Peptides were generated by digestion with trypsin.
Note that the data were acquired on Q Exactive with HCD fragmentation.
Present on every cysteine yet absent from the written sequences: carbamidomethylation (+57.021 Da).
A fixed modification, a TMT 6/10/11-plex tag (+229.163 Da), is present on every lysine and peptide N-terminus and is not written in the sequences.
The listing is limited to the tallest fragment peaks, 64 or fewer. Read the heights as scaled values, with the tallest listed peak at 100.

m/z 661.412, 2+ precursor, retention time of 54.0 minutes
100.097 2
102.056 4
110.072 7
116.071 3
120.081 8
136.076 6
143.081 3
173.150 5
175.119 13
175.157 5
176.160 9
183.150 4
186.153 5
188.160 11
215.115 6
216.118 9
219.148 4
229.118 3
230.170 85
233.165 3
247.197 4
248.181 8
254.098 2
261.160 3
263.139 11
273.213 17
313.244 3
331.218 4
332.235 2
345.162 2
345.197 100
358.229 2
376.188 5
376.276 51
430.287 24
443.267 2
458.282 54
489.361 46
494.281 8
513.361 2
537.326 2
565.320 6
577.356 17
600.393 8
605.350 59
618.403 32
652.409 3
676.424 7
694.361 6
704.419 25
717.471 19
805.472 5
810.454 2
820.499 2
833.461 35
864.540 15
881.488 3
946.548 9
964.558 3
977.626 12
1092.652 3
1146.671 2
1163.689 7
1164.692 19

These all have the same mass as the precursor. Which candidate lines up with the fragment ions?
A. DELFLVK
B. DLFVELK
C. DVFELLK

It's B: DLFVELK. Ion types: b and y; matched: 4 for A, 12 for B and 6 for C.

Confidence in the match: secure, 99%
Identified fragments: [(345.20, "b1"), (230.17, "cleaved tag"), (605.35, "b3"), (458.28, "b2"), (376.28, "y1"), (489.36, "y2"), (833.46, "b5"), (618.40, "y3"), (704.42, "b4"), (430.29, "a2"), (717.47, "y4"), (577.36, "a3"), (864.54, "y5"), (977.63, "y6"), (946.55, "b6"), (120.08, "F immonium"), (600.39, "y3-H2O"), (676.42, "a4"), (805.47, "a5"), (376.19, "internal-FVE"), (102.06, "E immonium"), (261.16, "internal-LF"), (652.41, "parent-H2O²⁺"), (229.12, "internal-VE"), (233.17, "internal-LF-CO")]